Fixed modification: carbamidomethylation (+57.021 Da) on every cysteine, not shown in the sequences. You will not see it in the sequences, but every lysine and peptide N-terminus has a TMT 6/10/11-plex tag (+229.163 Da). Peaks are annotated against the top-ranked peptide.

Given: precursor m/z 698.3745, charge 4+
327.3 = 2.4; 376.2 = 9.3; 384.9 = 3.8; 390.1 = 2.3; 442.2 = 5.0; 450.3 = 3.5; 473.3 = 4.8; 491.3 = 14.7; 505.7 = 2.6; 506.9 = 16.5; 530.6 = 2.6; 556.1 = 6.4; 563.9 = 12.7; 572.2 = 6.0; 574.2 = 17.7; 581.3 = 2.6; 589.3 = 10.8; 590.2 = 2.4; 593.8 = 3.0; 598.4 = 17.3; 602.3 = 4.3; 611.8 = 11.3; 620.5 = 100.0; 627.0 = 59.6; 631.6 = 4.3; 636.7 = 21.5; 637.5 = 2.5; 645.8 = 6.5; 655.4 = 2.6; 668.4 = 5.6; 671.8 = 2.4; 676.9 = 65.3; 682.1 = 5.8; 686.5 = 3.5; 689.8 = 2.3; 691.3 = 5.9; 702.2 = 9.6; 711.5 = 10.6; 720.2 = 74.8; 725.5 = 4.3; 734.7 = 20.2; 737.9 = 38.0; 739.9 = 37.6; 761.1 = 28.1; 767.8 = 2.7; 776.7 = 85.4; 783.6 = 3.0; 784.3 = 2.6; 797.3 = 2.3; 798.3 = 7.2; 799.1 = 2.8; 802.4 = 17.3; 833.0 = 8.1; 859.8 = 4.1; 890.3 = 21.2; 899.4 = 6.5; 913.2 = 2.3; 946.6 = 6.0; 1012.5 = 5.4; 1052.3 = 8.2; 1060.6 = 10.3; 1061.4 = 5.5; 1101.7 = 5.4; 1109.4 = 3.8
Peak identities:
ion	m/z
y4	442.2
y5 +F	589.3
y11++	598.4
y12++ +G	627.0
y14++ +SV	720.2
y15++ +I	776.7
y16++ +L	833.0
y17++ +N	890.3
y18++ +I	946.6
y20++ +PM	1060.6
y21+++ +P	739.9
b1 +C	390.1
b3 +PS	574.2
b6 +PPM	899.4
b7 +I	1012.5
b7++	506.9
b8++ +N	563.9
b9++ +L	620.5
b19++	1101.7
b12-H2O++	761.1
y5 iso1	590.2
Hits: {"CPSPPMINLISVGGQHQGVFGLPR": "99%"}
Molecular formula: C121[13C]4H201N34[15N]O33S2; Theoretical neutral mass: 2789.4672 Da; Explained intensity: 60%; Backbone bonds with an ion: 12 of 23; Protein: Palmitoyl-protein thioesterase 1 (PPT1, P50897); Neutral mass: 2789.469 Da

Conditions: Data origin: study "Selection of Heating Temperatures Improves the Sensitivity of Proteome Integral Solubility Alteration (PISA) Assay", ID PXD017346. The sample was obtained from Homo sapiens. The sample: material: cell line lysate. Protease used: trypsin. Fragment spectra were generated by CID and measured on Orbitrap Fusion. Fragments were measured at unit resolution, so match them within 0.5 m/z.